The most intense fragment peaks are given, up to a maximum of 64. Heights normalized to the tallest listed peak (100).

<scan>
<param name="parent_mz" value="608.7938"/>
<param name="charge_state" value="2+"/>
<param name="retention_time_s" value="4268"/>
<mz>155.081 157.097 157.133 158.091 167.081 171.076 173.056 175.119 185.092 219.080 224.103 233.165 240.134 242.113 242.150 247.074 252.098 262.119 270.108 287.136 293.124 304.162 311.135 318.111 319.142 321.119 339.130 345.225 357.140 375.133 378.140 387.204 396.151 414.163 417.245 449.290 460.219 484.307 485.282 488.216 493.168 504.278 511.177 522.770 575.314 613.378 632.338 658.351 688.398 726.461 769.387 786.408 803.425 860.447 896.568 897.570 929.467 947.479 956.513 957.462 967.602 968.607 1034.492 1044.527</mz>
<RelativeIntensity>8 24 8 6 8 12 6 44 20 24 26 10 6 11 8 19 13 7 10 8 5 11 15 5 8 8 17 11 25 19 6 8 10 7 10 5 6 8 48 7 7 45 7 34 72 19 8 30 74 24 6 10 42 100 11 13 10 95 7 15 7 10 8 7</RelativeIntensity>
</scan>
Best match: DGPSGDLASLER
Match confidence: almost certain
Modifications: none | Chemical formula: C49H81N15O21 | Theoretical neutral mass: 1215.5731 Da | Matched intensity: 61% | Neutral mass: 1215.573 Da | Residues the ladder does not order: D1-G2
Peak assignments:
| m/z | ion |
|---|---|
| 175.12 | y(1) |
| 304.16 | y(2) |
| 417.25 | y(3) |
| 504.28 | y(4) |
| 575.31 | y(5) |
| 688.40 | y(6) |
| 803.43 | y(7) |
| 860.45 | y(8) |
| 947.48 | y(9) |
| 1044.53 | y(10) |
| 522.77 | y(10)^2 |
| 173.06 | b(2) |
| 270.11 | b(3) |
| 357.14 | b(4) |
| 414.16 | b(5) |
| 158.09 | y(1)-NH3 |
| 287.14 | y(2)-NH3 |
| 929.47 | y(9)-H2O |
| 252.10 | b(3)-H2O |
| 339.13 | b(4)-H2O |
| 396.15 | b(5)-H2O |
| 511.18 | b(6)-H2O |
| 242.11 | a(3) |
| 155.08 | internal GP |
| 157.10 | internal PS-CO |
| 167.08 | internal PS-H2O |
| 185.09 | internal PS |
Apparently also in the isolation window: DMAGLLKPAAAR, 2+, precursor 607.34. Ions: b(2) 247.07, b(3) 318.11, b(4) 375.13, y(5) 485.28, b(5) 488.22, y(6) 613.38, y(7) 726.46, y(9) 896.57, y(10) 967.60

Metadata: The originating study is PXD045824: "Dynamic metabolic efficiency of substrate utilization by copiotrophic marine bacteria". Organisms in this study: Alteromonas macleodii and Ruegeria pomeroyi DSS-3. Sample details: strain: DSS-3; material: cells; medium: glucose + acetate. Digestion enzyme: trypsin. The spectra were recorded on Orbitrap Fusion.